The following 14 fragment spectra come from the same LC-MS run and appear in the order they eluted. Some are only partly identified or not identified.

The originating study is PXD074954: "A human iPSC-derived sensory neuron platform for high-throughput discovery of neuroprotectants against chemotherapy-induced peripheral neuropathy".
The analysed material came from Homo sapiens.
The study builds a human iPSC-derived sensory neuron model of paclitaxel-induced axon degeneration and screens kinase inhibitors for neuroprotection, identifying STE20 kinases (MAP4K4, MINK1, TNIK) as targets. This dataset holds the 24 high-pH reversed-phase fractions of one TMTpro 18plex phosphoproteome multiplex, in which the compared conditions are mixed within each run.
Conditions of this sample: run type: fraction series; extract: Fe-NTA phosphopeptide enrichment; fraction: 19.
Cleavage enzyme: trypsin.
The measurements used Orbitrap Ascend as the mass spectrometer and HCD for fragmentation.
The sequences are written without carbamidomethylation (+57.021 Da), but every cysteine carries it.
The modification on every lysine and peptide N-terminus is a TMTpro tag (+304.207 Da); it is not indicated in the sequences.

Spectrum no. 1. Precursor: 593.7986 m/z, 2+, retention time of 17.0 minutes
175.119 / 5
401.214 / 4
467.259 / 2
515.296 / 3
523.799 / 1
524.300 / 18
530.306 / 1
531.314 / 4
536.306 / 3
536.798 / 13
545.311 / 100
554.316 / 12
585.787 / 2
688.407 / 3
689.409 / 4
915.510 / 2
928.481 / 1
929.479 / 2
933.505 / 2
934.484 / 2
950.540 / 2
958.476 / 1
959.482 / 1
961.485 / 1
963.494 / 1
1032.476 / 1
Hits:
1. RSAS(ph)PER	favoured
2. RS(ph)ASPER	outside chance
The peaks do not settle the modification site.
Source protein: Serine/arginine-rich splicing factor 7 (SRSF7, Q16629) | Location: 230-236 | Neutral mass: 1185.583 Da
Fragment annotation for the leading candidate: 175.119 is y1; 531.314 is b2-NH3; 401.214 is y3; 688.407 is b4-H3PO4

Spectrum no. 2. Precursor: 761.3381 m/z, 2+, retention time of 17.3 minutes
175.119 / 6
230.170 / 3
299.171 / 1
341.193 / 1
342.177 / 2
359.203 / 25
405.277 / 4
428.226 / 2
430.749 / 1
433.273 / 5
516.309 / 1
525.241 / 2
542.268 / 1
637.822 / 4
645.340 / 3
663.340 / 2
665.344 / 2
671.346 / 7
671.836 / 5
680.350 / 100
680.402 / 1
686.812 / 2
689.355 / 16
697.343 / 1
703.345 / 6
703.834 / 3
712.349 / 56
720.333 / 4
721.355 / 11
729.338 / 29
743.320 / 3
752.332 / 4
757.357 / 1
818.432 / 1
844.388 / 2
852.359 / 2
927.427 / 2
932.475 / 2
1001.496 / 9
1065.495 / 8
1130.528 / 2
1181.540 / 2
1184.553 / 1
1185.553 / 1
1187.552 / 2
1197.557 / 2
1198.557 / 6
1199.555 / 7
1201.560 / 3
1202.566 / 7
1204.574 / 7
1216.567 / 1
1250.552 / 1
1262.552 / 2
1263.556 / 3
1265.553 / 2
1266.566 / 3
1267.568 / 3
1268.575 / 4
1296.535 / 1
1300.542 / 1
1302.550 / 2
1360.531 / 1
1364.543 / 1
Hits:
1. QM(ox)SSQNS(ph)PSR	secure
Monoisotopic mass: 1520.6615 Da | Backbone bonds with an ion: 3 of 9 | Source protein: Nuclear receptor coactivator 1 (NCOA1, Q15788) | Location: 563-572 | Neutral mass: 1520.662 Da
Fragment annotation: 712.349 is p-H3PO4++; 729.338 is p-CH4SO++; 359.203 is y3; 1065.495 is b7-H3PO4; 175.119 is y1; 433.273 is b1; 752.332 is p-H2O++; 405.277 is a1; 932.475 is b6-CH4SO; 428.226 is y4-H3PO4; 342.177 is y3-NH3; 844.388 is y8-H3PO4; 341.193 is y3-H2O; 757.357 is y7-H3PO4; 542.268 is y5-H3PO4; 516.309 is b2-CH4SO; 818.432 is b5-CH4SO

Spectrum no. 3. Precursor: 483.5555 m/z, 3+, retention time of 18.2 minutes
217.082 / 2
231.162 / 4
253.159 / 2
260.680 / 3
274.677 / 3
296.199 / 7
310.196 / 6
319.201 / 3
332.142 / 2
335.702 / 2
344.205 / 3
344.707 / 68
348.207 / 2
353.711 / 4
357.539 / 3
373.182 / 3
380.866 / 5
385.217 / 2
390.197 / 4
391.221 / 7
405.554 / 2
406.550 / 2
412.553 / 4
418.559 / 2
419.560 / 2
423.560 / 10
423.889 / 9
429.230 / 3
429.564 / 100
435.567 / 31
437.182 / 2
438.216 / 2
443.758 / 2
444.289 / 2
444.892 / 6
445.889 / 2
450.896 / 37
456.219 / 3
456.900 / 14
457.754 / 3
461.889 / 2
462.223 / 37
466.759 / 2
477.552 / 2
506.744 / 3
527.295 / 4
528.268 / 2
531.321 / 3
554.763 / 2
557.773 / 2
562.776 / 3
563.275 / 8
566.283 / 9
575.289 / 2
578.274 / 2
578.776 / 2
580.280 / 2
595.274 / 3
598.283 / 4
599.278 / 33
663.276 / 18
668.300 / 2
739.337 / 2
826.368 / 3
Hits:
1. RSAS(ph)PERM(ox)D	secure
Monoisotopic mass: 1447.6451 Da | Backbone bonds with an ion: 5 of 8 | Source protein: Serine/arginine-rich splicing factor 7 (SRSF7, Q16629) | Location: 230-238 | Neutral mass: 1447.645 Da
Fragment annotation: 344.707 is b4-H3PO4++; 450.896 is p-H3PO4+++; 462.223 is p-CH4SO+++; 599.278 is y5-CH4SO; 663.276 is y5; 310.196 is b3++; 231.162 is b1++; 373.182 is y3-CH4SO; 274.677 is b2++; 506.744 is b6++; 531.321 is b2-NH3; 457.754 is b6-H3PO4++; 217.082 is y2-CH4SO; 477.552 is p-H2O+++; 437.182 is y3; 332.142 is y5++

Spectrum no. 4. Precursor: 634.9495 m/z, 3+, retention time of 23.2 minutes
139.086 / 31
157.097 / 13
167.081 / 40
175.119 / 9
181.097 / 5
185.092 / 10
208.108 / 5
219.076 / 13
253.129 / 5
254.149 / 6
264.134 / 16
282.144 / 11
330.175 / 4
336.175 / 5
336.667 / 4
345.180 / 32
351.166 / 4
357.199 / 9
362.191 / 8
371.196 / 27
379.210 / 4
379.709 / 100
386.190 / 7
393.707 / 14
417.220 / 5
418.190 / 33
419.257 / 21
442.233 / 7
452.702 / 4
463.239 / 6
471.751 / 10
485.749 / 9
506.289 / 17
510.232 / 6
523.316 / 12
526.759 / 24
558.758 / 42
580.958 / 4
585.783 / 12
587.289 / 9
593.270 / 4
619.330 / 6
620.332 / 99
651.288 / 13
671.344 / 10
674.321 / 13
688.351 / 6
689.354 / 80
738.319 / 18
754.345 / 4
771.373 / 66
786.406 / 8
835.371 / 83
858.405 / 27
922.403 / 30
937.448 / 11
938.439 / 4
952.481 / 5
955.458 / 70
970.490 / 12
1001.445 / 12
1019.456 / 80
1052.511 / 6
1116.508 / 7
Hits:
1. NSNS(ph)PPSPSSM(ox)NQR	secure
Monoisotopic mass: 1901.8263 Da | Backbone bonds with an ion: 11 of 13 | Source protein: Interferon regulatory factor 2-binding protein 2 (IRF2BP2, Q7Z5L9) | Location: 454-467 | Neutral mass: 1901.827 Da
Fragment annotation: 620.332 is b3; 835.371 is y7; 689.354 is b4-H3PO4; 1019.456 is y9; 955.458 is y9-CH4SO; 771.373 is y7-CH4SO; 558.758 is y10++; 167.081 is internal PS-H2O; 418.190 is y7++; 922.403 is y8; 858.405 is y8-CH4SO; 526.759 is y10-CH4SO++; 419.257 is b1; 738.319 is y6; 506.289 is b2; 264.134 is internal PPS-H2O; 674.321 is y6-CH4SO; 651.288 is y5; 157.097 is internal PS-CO; 1001.445 is y9-H2O; 970.490 is b7-H3PO4; 282.144 is internal PPS; 185.092 is internal PS; 587.289 is y5-CH4SO; 175.119 is y1; 786.406 is b5-H3PO4; 1116.508 is y10; 386.190 is y7-CH4SO++; 1052.511 is y10-CH4SO; 510.232 is y9++; 417.220 is y3; 593.270 is y11-H3PO4++; 452.702 is y8-H2O++

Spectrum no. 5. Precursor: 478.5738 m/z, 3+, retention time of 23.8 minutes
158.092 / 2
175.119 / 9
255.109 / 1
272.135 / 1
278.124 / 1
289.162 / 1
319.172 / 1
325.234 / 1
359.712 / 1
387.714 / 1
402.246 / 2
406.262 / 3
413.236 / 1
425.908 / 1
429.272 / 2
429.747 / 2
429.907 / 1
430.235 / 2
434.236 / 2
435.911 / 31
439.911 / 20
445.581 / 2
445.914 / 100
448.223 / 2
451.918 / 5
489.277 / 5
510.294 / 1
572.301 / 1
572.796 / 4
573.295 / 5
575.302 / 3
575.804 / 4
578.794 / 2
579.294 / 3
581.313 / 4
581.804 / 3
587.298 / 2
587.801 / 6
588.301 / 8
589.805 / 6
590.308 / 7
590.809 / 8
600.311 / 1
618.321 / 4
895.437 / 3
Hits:
1. TS(ph)SRESLNR	uncertain
2. TSS(ph)RESLNR	uncertain
The peaks do not settle the modification site.
Source protein: Golgin subfamily A member 4 (GOLGA4, Q13439) | Location: 96-104 | Neutral mass: 1432.700 Da
Fragment annotation for the leading candidate: 445.914 is p-H3PO4+++; 175.119 is y1; 489.277 is y4; 618.321 is y5; 581.313 is b8-H3PO4++; 406.262 is b1; 402.246 is y3; 158.092 is y1-NH3; 272.135 is y2-NH3; 289.162 is y2; 600.311 is y5-H2O; 359.712 is b4-H3PO4++; 387.714 is y6++

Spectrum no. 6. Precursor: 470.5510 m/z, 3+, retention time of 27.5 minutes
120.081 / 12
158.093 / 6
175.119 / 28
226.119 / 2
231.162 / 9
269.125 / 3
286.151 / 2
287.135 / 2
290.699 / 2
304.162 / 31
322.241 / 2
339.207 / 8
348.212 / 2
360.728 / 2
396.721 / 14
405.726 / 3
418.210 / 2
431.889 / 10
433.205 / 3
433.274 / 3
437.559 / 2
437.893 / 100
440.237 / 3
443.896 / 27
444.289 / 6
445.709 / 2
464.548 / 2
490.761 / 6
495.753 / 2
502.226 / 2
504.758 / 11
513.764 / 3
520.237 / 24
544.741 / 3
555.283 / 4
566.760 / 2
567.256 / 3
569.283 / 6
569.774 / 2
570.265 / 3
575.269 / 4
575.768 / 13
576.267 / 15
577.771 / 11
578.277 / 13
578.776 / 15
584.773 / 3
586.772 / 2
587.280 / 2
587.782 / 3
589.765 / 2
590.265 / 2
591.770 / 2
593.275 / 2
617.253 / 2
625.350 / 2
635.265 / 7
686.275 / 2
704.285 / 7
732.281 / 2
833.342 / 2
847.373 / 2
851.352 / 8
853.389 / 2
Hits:
1. RFS(ph)DSEER	secure
Monoisotopic mass: 1408.6309 Da | Backbone bonds with an ion: 6 of 7 | Source protein: NEDD4-binding protein 1 (N4BP1, O75113) | Location: 286-293 | Neutral mass: 1408.631 Da
Fragment annotation: 437.893 is p-H3PO4+++; 304.162 is y2; 175.119 is y1; 520.237 is y4; 396.721 is b4-H3PO4++; 120.081 is imm(F); 504.758 is b6-H3PO4++; 231.162 is b1++; 851.352 is y7-H3PO4; 339.207 is b3-H3PO4++; 704.285 is y6-H3PO4; 635.265 is y5; 569.283 is b7-H3PO4++; 158.093 is y1-NH3; 433.205 is y3; 544.741 is b6-H2O++; 440.237 is b5-H3PO4++; 287.135 is y2-NH3; 502.226 is y4-H2O; 464.548 is p-H2O+++; 445.709 is b4++; 286.151 is y2-H2O; 617.253 is y5-H2O

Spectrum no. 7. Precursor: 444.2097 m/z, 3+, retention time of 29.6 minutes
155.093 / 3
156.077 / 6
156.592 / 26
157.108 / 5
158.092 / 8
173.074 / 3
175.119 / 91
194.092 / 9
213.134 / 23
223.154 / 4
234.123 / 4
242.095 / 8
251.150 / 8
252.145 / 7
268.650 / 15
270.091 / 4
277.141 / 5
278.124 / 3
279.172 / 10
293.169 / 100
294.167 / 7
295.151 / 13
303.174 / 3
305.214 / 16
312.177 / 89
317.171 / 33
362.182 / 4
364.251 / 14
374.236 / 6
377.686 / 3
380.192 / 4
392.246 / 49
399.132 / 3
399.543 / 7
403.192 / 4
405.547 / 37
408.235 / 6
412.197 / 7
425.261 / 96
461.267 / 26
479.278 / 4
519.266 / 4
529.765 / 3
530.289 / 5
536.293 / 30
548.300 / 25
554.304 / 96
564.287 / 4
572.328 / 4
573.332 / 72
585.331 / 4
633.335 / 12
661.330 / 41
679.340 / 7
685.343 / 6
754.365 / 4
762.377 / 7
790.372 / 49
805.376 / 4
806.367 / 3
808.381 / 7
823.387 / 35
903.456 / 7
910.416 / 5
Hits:
1. SSS(ph)MELHR	secure
Monoisotopic mass: 1329.6073 Da | Backbone bonds with an ion: 7 of 7 | Source protein: DENN domain-containing protein 4C (DENND4C, Q5VZ89) | Location: 1250-1257 | Neutral mass: 1329.607 Da
Fragment annotation: 554.304 is y4; 425.261 is y3; 175.119 is y1; 312.177 is y2; 392.246 is b1; 536.293 is y4-H2O; 461.267 is b2-H2O; 156.592 is y2++; 548.300 is b3-H3PO4; 213.134 is y3++; 305.214 is intact tag; 268.650 is y4-H2O++; 364.251 is a1; 295.151 is y2-NH3; 251.150 is internal LH; 158.092 is y1-NH3; 294.167 is y2-H2O; 679.340 is b4-H3PO4; 808.381 is b5-H3PO4; 408.235 is y3-NH3; 685.343 is y5; 157.108 is y1-H2O; 479.278 is b2; 754.365 is y6-H3PO4; 362.182 is internal ELH-H2O; 223.154 is internal LH-CO; 380.192 is internal ELH; 529.765 is b7-H3PO4++; 377.686 is y6-H3PO4++

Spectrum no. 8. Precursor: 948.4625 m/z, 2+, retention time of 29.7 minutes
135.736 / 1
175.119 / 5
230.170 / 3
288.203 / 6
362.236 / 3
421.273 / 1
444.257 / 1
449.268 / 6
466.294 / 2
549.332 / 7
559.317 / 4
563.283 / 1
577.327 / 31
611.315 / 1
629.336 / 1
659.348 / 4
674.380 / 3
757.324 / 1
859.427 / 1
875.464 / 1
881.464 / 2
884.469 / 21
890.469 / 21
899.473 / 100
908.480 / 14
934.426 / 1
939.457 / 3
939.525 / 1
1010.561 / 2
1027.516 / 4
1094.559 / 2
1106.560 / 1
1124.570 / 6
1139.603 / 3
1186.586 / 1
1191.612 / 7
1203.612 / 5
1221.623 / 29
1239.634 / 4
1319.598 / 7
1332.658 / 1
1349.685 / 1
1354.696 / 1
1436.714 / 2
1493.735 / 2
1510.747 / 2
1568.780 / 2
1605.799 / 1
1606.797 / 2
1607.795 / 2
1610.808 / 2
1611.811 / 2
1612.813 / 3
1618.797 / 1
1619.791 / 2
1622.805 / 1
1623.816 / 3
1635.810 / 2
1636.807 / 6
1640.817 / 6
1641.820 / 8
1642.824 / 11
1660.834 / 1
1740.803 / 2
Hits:
1. GSQPPPAAESQSS(ph)LR	favoured
2. GSQPPPAAESQS(ph)SLR	outside chance
The peaks do not settle the modification site.
Source protein: Band 4.1-like protein 2 (EPB41L2, O43491) | Location: 46-60 | Neutral mass: 1894.910 Da
Fragment annotation for the leading candidate: 899.473 is p-H3PO4++; 577.327 is b3; 1221.623 is y12-H3PO4; 549.332 is a3; 1319.598 is y12; 1124.570 is y11-H3PO4; 449.268 is b2; 288.203 is y2; 175.119 is y1; 659.348 is y6-H3PO4; 559.317 is b3-H2O; 1027.516 is y10-H3PO4; 362.236 is b1; 1139.603 is b9; 674.380 is b4; 939.457 is p-H2O++; 1510.747 is b13-H3PO4; 1436.714 is y14-H3PO4; 1010.561 is b8; 563.283 is internal PPPAAE; 611.315 is y12-H3PO4++; 444.257 is y4-H3PO4; 939.525 is b7; 421.273 is a2; 859.427 is y8-H3PO4; 1349.685 is y13-H3PO4; 757.324 is y6; 1354.696 is b11

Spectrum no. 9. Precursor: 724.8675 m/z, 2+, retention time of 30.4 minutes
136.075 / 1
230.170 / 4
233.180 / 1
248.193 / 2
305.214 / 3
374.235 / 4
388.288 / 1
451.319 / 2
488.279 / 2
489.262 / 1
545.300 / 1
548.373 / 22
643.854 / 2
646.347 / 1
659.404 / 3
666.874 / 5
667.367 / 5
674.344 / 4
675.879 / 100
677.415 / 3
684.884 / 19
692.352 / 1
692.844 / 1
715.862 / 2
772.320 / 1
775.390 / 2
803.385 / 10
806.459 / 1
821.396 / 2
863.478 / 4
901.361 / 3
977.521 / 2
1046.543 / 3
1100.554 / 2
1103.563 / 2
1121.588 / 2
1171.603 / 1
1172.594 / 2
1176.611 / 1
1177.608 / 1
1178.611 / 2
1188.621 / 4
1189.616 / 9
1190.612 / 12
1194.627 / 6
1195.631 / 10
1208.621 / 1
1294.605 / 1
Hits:
1. S(ph)NGEEPK	secure
Monoisotopic mass: 1447.7205 Da | Backbone bonds with an ion: 6 of 6 | Source protein: Excitatory amino acid transporter 1 (SLC1A3, P43003) | Location: 4-10 | Neutral mass: 1447.720 Da
Fragment annotation: 675.879 is p-H3PO4++; 548.373 is y2; 803.385 is b5-H3PO4; 674.344 is b4-H3PO4; 863.478 is y5; 305.214 is intact tag; 901.361 is b5; 677.415 is y3; 659.404 is y3-H2O; 977.521 is y6; 451.319 is y1; 715.862 is p-H2O++; 488.279 is b2-H3PO4; 772.320 is b4; 489.262 is y6++; 545.300 is b3-H3PO4; 806.459 is y4

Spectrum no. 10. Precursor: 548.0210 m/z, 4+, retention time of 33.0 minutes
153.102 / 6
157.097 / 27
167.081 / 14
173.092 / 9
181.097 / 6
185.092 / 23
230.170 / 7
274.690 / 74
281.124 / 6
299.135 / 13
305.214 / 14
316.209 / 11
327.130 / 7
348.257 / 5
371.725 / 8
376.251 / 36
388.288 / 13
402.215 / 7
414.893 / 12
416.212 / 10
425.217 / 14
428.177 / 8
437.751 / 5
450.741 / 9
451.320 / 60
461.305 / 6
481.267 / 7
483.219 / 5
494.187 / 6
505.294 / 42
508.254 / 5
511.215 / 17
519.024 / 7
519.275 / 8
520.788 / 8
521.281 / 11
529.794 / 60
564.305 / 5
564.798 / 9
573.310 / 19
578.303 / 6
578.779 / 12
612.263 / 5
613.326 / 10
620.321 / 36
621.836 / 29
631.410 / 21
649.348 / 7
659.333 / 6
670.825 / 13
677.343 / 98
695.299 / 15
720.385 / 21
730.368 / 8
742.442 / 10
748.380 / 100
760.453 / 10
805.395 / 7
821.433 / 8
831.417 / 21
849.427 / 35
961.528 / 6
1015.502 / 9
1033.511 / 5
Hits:
1. AEDGATPSPSNET(ph)PK	secure
Monoisotopic mass: 2188.0546 Da | Backbone bonds with an ion: 9 of 14 | Source protein: Myristoylated alanine-rich C-kinase substrate (MARCKS, P29966) | Location: 138-152 | Neutral mass: 2188.055 Da
Fragment annotation: 748.380 is b5; 677.343 is b4; 274.690 is y2++; 529.794 is y7-H3PO4++; 451.320 is y1; 505.294 is b2; 620.321 is b3; 376.251 is b1; 849.427 is b6; 621.836 is y9-H3PO4++; 157.097 is internal PS-CO; 185.092 is internal PS; 831.417 is b6-H2O; 631.410 is y3-H3PO4; 720.385 is a5; 573.310 is y8-H3PO4++; 167.081 is internal PS-H2O; 305.214 is intact tag; 299.135 is internal PSN; 670.825 is y9++; 578.779 is y7++; 316.209 is y3-H3PO4++; 760.453 is y4-H3PO4; 1015.502 is b8-H2O; 173.092 is internal AT; 428.177 is internal PSNE; 730.368 is b5-H2O; 821.433 is a6; 649.348 is a4; 481.267 is y6-H3PO4++; 281.124 is internal PSN-H2O; 659.333 is b4-H2O; 961.528 is y6-H3PO4; 612.263 is internal PSPSNE; 437.751 is y5-H3PO4++; 1033.511 is b8; 483.219 is internal PSPSN; 348.257 is a1

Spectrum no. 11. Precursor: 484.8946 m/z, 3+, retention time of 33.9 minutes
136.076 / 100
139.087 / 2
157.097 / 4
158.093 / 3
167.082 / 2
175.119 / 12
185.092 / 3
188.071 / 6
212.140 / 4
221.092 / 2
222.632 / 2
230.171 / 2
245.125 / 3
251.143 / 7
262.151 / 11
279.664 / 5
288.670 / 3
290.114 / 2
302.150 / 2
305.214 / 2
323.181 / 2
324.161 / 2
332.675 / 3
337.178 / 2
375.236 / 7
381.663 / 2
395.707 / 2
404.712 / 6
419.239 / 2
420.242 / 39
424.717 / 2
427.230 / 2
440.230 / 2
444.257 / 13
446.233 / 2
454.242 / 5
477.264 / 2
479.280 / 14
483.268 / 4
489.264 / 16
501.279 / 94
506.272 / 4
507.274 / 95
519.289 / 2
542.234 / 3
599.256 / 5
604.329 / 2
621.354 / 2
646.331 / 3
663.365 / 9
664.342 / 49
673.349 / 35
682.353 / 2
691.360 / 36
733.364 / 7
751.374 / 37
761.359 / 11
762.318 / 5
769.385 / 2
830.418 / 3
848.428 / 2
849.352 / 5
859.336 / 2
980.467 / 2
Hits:
1. DSPSYGS(ph)LSR	secure
Monoisotopic mass: 1451.6618 Da | Backbone bonds with an ion: 9 of 9 | Source protein: Splicing regulator ARVCF (ARVCF, O00192) | Location: 197-206 | Neutral mass: 1451.662 Da
Fragment annotation: 136.076 is imm(Y); 507.274 is b2; 501.279 is y5-H3PO4; 664.342 is y6-H3PO4; 420.242 is b1; 751.374 is y7-H3PO4; 691.360 is b4; 673.349 is b4-H2O; 489.264 is b2-H2O; 479.280 is a2; 444.257 is y4-H3PO4; 175.119 is y1; 262.151 is y2; 663.365 is a4; 375.236 is y3; 251.143 is y5-H3PO4++; 762.318 is y6; 599.256 is y5; 849.352 is y7; 157.097 is internal SP-CO; 245.125 is y2-NH3; 158.093 is y1-NH3; 185.092 is internal SP; 542.234 is y4; 332.675 is y6-H3PO4++; 167.082 is internal SP-H2O; 980.467 is b7-H3PO4; 222.632 is y4-H3PO4++; 424.717 is y8-H3PO4++; 381.663 is y6++; 305.214 is intact tag; 604.329 is b3; 848.428 is y8-H3PO4; 221.092 is internal YG

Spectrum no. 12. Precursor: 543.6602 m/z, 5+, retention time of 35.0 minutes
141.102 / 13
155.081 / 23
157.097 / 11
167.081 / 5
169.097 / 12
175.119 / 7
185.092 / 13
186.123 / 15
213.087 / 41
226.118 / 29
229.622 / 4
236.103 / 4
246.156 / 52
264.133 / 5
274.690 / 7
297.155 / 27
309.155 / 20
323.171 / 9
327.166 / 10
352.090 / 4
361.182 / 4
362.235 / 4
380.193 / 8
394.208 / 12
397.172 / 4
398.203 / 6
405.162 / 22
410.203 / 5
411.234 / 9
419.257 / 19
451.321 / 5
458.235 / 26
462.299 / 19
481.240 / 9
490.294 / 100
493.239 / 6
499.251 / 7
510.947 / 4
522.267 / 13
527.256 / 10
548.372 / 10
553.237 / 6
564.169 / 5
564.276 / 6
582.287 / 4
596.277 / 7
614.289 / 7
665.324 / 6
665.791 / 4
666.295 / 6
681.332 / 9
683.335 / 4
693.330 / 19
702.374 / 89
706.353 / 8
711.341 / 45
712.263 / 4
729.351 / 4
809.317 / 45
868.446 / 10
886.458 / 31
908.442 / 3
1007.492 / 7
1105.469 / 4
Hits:
1. GGAPDPSPGATATPGAPAQPSS(ph)PDAR	secure
Monoisotopic mass: 2713.2669 Da | Backbone bonds with an ion: 13 of 25 | Source protein: Zinc finger and BTB domain-containing protein 7A (ZBTB7A, O95365) | Location: 505-530 | Neutral mass: 2713.265 Da
Fragment annotation: 490.294 is b3; 702.374 is b5; 246.156 is y2; 711.341 is y7-H3PO4; 809.317 is y7; 213.087 is internal PD; 886.458 is b7; 226.118 is internal QP; 297.155 is internal PAQ; 458.235 is y4; 155.081 is internal PG; 405.162 is y7++; 462.299 is a3; 419.257 is b2; 141.102 is internal AP-CO; 522.267 is internal PGAPAQ; 185.092 is internal PS; 169.097 is internal AP; 394.208 is internal PAQP; 157.097 is internal PS-CO; 868.446 is b7-H2O; 327.166 is internal PGAT; 527.256 is y5-H3PO4; 481.240 is internal PAQPS; 323.171 is internal PGAP; 499.251 is internal PGATAT; 175.119 is y1; 1007.492 is y10-H3PO4; 614.289 is y6-H3PO4; 398.203 is internal PGATA; 553.237 is y10++; 167.081 is internal PS-H2O; 264.133 is y5-H3PO4++; 410.203 is internal PSPGA; 564.169 is internal PSS(ph)PD; 362.235 is b1; 1105.469 is y10; 361.182 is y3; 665.791 is y13++; 229.622 is y4++; 352.090 is internal PSS(ph); 712.263 is y6; 397.172 is internal PDPS

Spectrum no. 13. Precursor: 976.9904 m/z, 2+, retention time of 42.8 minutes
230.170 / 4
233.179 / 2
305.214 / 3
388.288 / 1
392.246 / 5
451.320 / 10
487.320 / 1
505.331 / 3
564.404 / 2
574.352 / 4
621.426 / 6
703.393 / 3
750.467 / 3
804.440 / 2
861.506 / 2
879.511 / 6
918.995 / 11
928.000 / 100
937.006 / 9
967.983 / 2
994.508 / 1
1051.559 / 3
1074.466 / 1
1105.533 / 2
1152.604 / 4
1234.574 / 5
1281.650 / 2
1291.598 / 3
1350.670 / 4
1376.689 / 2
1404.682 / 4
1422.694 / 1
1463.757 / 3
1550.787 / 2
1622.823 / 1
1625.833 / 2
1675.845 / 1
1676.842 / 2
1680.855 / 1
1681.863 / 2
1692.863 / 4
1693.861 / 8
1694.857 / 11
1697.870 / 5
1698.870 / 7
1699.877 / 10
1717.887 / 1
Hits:
1. SIS(ph)ETGDEEGLK	secure
Monoisotopic mass: 1951.9637 Da | Backbone bonds with an ion: 10 of 11 | Source protein: Bromodomain and PHD finger-containing protein 3 (BRPF3, Q9ULD4) | Location: 403-414 | Neutral mass: 1951.966 Da
Fragment annotation: 928.000 is p-H3PO4++; 451.320 is y1; 879.511 is y5; 621.426 is y3; 392.246 is b1; 1234.574 is b9-H3PO4; 1404.682 is b11-H3PO4; 1350.670 is y10-H3PO4; 574.352 is b3-H3PO4; 1152.604 is y8; 1051.559 is y7; 505.331 is b2; 750.467 is y4; 1463.757 is y11-H3PO4; 703.393 is b4-H3PO4; 305.214 is intact tag; 1291.598 is b10-H3PO4; 1105.533 is b8-H3PO4; 804.440 is b5-H3PO4; 967.983 is p-H2O++; 1281.650 is y9; 564.404 is y2; 861.506 is y5-H2O; 1074.466 is b7; 487.320 is b2-H2O

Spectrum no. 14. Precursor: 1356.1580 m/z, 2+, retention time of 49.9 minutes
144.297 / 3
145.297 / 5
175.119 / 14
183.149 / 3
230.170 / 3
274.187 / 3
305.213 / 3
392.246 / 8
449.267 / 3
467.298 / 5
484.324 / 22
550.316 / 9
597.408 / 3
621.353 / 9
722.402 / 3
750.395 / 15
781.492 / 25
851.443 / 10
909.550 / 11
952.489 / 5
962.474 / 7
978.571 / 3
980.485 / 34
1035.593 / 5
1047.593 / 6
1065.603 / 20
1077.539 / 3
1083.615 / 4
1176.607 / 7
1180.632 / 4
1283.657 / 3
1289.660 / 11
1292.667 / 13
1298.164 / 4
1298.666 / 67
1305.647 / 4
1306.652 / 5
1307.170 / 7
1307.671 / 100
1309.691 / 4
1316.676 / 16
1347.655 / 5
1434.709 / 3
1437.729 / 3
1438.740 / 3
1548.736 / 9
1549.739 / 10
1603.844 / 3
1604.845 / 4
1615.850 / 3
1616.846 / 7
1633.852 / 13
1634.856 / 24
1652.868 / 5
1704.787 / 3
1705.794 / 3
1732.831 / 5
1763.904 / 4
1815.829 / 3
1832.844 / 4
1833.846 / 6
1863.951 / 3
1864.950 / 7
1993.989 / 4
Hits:
1. SGTAETEPVEQDSS(ph)QPSLPLVR	probable
2. SGTAETEPVEQDS(ph)SQPSLPLVR	outside chance
The peaks do not settle the modification site.
Monoisotopic mass: 2710.3023 Da | Backbone bonds with an ion: 17 of 21 | Source protein: TP53-binding protein 1 (TP53BP1, Q12888) | Location: 818-839 | Neutral mass: 2710.301 Da
Fragment annotation for the leading candidate: 980.485 is b7; 781.492 is y7; 1634.856 is y15-H3PO4 13C; 484.324 is y4; 1065.603 is y10-H3PO4; 750.395 is b5; 175.119 is y1; 1633.852 is y15-H3PO4; 909.550 is y8; 1549.739 is b12 13C; 851.443 is b6; 1548.736 is b12; 550.316 is b3; 621.353 is b4; 392.246 is b1; 1307.170 is p-H3PO4++; 962.474 is b7-H2O; 1176.607 is b9; 1833.846 is b15-H3PO4 13C; 1306.652 is b10 13C; 1347.655 is p-NH3++; 952.489 is a7; 467.298 is y4-NH3; 1305.647 is b10; 1832.844 is b15-H3PO4; 1180.632 is y11-H3PO4; 449.267 is b2; 1705.794 is b14-H3PO4 13C; 1863.951 is y17-H3PO4; 1438.740 is y13-H3PO4 13C; 305.213 is intact tag; 978.571 is y9-H3PO4; 1437.729 is y13-H3PO4; 1704.787 is b14-H3PO4; 1077.539 is b8; 274.187 is y2; 722.402 is a5; 597.408 is y5